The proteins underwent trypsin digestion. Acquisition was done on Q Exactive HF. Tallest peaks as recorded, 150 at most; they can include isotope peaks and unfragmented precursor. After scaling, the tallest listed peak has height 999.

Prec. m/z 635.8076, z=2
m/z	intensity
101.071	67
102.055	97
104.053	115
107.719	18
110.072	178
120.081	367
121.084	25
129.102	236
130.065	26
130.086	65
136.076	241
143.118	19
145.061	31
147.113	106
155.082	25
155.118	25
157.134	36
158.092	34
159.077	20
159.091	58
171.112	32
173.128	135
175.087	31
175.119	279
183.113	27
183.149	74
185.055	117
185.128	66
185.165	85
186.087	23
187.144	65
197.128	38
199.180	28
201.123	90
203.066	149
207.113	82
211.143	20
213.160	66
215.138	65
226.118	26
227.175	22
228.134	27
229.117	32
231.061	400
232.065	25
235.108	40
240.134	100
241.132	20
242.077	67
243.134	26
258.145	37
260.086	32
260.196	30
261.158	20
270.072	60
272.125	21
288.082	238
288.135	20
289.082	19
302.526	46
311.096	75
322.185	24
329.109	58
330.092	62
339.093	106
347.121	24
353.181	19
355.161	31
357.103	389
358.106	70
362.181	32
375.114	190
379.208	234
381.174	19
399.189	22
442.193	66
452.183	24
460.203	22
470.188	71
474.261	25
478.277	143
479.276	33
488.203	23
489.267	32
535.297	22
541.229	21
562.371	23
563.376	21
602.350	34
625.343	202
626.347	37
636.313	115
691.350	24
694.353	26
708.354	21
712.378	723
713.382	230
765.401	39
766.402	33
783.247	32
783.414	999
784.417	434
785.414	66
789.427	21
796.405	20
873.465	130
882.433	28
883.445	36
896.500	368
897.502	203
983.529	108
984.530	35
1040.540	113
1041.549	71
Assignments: [(175.119, "y1"), (322.185, "y2"), (379.208, "y3"), (478.277, "y4"), (625.343, "y5"), (712.378, "y6"), (783.414, "y7"), (896.500, "y8"), (983.529, "y9"), (231.061, "b2"), (288.082, "b3"), (375.114, "b4"), (488.203, "b5"), (158.092, "y1-NH3"), (362.181, "y3-NH3"), (765.401, "y7-H2O"), (270.072, "b3-H2O"), (357.103, "b4-H2O"), (470.188, "b5-H2O"), (541.229, "b6-H2O"), (203.066, "a2"), (260.086, "a3"), (347.121, "a4"), (460.203, "a5"), (145.061, "GS internal"), (157.134, "LA-CO internal"), (159.077, "AS internal"), (173.128, "SL-CO internal"), (183.113, "SL-H2O internal"), (185.128, "LA internal"), (201.123, "SL internal"), (207.113, "SF-CO internal"), (235.108, "SF internal"), (240.134, "GSL-H2O internal"), (258.145, "GSL internal"), (120.081, "imm(F)"), (121.084, "imm(F) iso1"), (232.065, "b2 iso1"), (289.082, "b3 iso1"), (358.106, "b4-H2O iso1"), (479.276, "y4 iso1"), (626.347, "y5 iso1"), (713.382, "y6 iso1"), (766.402, "y7-H2O iso1"), (784.417, "y7 iso1"), (785.414, "y7 iso2"), (897.502, "y8 iso1"), (984.530, "y9 iso1")]
Shortlist:
1) DDGSLASFVGFR	secure
Modified residues: none; Molecular formula: C56H83N15O19; Bond coverage: 10 of 11; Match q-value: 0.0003; Neutral mass: 1269.601 Da